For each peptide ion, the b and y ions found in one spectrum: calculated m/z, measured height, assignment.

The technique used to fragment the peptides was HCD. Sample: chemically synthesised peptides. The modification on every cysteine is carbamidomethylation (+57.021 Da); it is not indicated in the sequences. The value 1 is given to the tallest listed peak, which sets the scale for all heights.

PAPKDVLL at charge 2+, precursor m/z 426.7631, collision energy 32
132.10, 0.50 "y1"
169.10, 1.00 "b2"
245.19, 0.21 "y2"
255.14, 0.07 "b5²⁺"
304.67, 0.15 "b6²⁺"
342.72, 0.06 "y6²⁺"
361.22, 0.04 "b7²⁺"
394.24, 0.05 "b4"
509.27, 0.29 "b5"
587.38, 0.08 "y5"
608.34, 0.51 "b6"
684.43, 0.63 "y6"
721.42, 0.20 "b7"
755.47, 0.18 "y7"

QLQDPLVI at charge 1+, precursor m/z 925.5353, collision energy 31
231.17, 0.70 "y2"
242.15, 0.81 "b2"
370.21, 0.72 "b3"
441.31, 1.00 "y4"
485.24, 0.92 "b4"
794.44, 0.89 "b7"

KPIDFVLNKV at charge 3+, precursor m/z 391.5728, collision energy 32
118.09, 0.07 "y1"
226.15, 0.13 "b2"
237.16, 0.04 "y4²⁺"
246.18, 0.46 "y2"
339.24, 0.17 "b3"
360.22, 0.23 "y3"
454.27, 0.46 "b4"
473.31, 0.39 "y4"
572.38, 0.03 "y5"
601.33, 1.00 "b5"
700.40, 0.10 "b6"

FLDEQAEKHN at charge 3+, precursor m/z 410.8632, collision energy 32
133.06, 0.31 "y1"
261.16, 0.14 "b2"
270.12, 1.00 "y2"
363.68, 0.12 "y6²⁺"
376.19, 0.09 "b3"
398.21, 0.41 "y3"
428.20, 0.12 "y7²⁺"
485.71, 0.57 "y8²⁺"
527.26, 0.22 "y4"
542.26, 0.19 "y9²⁺"
598.29, 0.75 "y5"
726.35, 0.16 "y6"
855.40, 0.17 "y7"
970.42, 0.17 "y8"

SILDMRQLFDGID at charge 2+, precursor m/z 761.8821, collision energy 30
134.04, 0.03 "y1"
201.12, 0.58 "b2"
247.13, 0.17 "y2"
304.15, 0.06 "y3"
314.21, 0.07 "b3"
419.18, 0.06 "y4"
422.72, 0.04 "b7²⁺"
429.23, 0.07 "b4"
479.26, 0.04 "b8²⁺"
552.80, 0.02 "b9²⁺"
566.25, 0.07 "y5"
610.31, 0.03 "b10²⁺"
638.82, 0.08 "b11²⁺"
679.33, 0.02 "y6"
716.38, 0.10 "b6"
844.43, 0.17 "b7"
957.52, 0.43 "b8"
1094.53, 0.12 "y9"
1104.59, 0.33 "b9"
1209.56, 0.21 "y10"
1219.61, 0.28 "b10"
1276.64, 1.00 "b11"
1322.64, 0.21 "y11"

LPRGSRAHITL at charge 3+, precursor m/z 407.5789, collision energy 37
132.10, 0.11 "y1"
233.15, 0.11 "y2"
334.20, 0.12 "b6²⁺"
355.72, 0.06 "y6²⁺"
369.72, 0.07 "b7²⁺"
438.25, 1.00 "b8²⁺"
494.79, 0.04 "b9²⁺"
545.32, 0.02 "b10²⁺"
554.33, 0.03 "y5"
738.44, 0.05 "b7"

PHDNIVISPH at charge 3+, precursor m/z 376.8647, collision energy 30
156.08, 0.66 "y1"
232.60, 0.02 "b4²⁺"
235.12, 0.71 "b2"
253.13, 1.00 "y2"
340.16, 0.30 "y3"
350.15, 0.18 "b3"
453.25, 0.33 "y4"
464.19, 0.73 "b4"
552.31, 0.12 "y5"
577.27, 0.51 "b5"
676.34, 0.04 "b6"

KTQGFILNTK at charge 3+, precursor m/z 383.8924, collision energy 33
147.11, 0.53 "y1"
179.61, 0.04 "b3²⁺"
230.15, 0.29 "b2"
238.15, 0.03 "y4²⁺"
248.16, 0.60 "y2"
358.21, 0.07 "b3"
362.20, 0.60 "y3"
415.23, 0.30 "b4"
475.29, 1.00 "y4"
562.30, 0.35 "b5"
588.37, 0.32 "y5"
675.38, 0.05 "b6"